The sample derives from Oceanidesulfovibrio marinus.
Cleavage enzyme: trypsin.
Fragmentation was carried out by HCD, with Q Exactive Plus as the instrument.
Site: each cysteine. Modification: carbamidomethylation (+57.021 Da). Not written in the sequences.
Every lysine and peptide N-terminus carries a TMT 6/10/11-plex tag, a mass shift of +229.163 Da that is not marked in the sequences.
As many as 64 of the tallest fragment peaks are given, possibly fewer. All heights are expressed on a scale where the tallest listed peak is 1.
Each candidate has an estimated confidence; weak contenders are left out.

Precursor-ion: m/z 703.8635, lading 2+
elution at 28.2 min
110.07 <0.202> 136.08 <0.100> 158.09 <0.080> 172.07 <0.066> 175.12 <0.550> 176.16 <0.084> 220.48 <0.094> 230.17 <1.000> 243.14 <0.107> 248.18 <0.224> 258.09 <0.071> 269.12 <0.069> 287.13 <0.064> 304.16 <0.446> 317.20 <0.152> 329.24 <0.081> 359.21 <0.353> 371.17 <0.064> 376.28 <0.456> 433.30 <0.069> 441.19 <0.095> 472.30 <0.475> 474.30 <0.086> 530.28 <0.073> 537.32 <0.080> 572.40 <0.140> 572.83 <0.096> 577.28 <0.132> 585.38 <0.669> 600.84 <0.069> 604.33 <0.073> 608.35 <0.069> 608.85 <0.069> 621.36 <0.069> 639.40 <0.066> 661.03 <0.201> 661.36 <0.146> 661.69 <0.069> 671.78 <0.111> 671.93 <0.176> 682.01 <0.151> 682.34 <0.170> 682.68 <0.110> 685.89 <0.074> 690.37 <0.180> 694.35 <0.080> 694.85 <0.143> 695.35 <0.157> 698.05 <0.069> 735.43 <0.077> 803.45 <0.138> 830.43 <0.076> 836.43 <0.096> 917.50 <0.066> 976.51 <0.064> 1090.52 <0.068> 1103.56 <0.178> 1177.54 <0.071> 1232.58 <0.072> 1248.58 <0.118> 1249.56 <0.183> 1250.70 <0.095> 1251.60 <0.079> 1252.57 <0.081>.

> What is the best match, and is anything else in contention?
SMELLNGEER (99%)

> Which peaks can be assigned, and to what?
158.09 y1-NH3, 175.12 y1, 230.17 whole tag, 287.13 y2-NH3, 304.16 y2, 317.20 b1, 577.28 b3, 690.37 b4, 694.85 precursor-H2O^2, 695.35 precursor-NH3^2, 803.45 b5, 830.43 y7, 917.50 b6, 1090.52 y9, 1103.56 b8

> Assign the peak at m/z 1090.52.
The peak at m/z 1090.52 is y9: the last 9 residues (MELLNGEER), charge 1+.

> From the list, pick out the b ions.
b1, b3, b4, b5, b6 and b8.

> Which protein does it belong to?
PLD phosphodiesterase domain-containing protein (E8L03_04965, A0ABX6NCK8), residues 447 to 456; it is shared, with other genes numbering 1.